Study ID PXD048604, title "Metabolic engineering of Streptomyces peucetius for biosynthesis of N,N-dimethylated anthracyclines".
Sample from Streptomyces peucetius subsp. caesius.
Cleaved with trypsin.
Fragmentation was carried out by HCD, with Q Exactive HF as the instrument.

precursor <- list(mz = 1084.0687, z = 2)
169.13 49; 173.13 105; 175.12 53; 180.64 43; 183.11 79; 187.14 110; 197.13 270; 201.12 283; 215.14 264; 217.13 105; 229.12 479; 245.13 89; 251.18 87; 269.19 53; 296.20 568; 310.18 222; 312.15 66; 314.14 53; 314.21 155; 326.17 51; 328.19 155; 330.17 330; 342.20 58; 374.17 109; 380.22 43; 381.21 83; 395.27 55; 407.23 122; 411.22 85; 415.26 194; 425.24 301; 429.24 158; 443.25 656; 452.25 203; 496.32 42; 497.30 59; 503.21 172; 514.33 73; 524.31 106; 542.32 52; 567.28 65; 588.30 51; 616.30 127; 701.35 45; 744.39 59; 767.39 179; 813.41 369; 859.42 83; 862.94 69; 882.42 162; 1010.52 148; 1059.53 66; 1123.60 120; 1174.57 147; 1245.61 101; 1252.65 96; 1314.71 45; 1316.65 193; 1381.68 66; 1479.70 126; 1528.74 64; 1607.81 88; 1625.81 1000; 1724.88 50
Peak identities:
m/z 310.18: y2 +YK
m/z 381.21: y3 +A
m/z 452.25: y4 +A
m/z 567.28: y5 +D
m/z 767.39: y7 +SL
m/z 882.42: y8 +D
m/z 1010.52: y9 +K
m/z 1123.60: y10 +L
m/z 1252.65: y11 +E
m/z 1381.68: y12 +E
m/z 1625.81: y14 +PF
m/z 813.41: y14²⁺
m/z 1724.88: y15 +V
m/z 862.94: y15²⁺
m/z 215.14: b2 +LT
m/z 314.21: b3 +V
m/z 443.25: b4 +E
m/z 542.32: b5 +V
m/z 744.39: b13²⁺
m/z 1607.81: y14-H2O
m/z 197.13: b2-H2O
m/z 296.20: b3-H2O
m/z 425.24: b4-H2O
m/z 524.31: b5-H2O
m/z 187.14: a2
m/z 415.26: a4
m/z 514.33: a5
m/z 173.13: int(TV-CO)
m/z 183.11: int(TV-H2O)
m/z 201.12: int(TV)
m/z 217.13: int(PF-CO)
m/z 229.12: int(VE)
m/z 245.13: int(PF)
m/z 312.15: int(TVE-H2O)
m/z 326.17: int(EVP)
m/z 328.19: int(VEV)
m/z 330.17: int(TVE)
m/z 374.17: int(PFE)
m/z 429.24: int(TVEV)
m/z 503.21: int(PFEE)
m/z 616.30: int(PFEEL)
Putative IDs:
  LTVEVPFEELKDSLDAAYK: 0.99
Modified residues: none
Molecular formula: C99H155N21O33
Calculated mass: 2166.1096 Da
Mass error: +6.1 ppm
Intensity explained: 82%
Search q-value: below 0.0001
Observed mass: 2166.123 Da